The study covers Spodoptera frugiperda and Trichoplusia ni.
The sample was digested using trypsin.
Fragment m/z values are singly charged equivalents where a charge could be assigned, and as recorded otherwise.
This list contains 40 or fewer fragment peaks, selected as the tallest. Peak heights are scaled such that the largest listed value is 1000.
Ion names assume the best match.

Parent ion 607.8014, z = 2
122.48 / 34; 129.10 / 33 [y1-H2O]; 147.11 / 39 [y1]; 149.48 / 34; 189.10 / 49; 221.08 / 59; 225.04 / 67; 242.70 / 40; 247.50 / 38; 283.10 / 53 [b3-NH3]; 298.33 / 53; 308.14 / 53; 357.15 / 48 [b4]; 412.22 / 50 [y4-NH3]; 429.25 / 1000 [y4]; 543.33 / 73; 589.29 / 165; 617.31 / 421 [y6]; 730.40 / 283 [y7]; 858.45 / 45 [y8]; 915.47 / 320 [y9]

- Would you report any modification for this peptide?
  No modifications to list.

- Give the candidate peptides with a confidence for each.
  GNQGQIGMPGQK (0.99)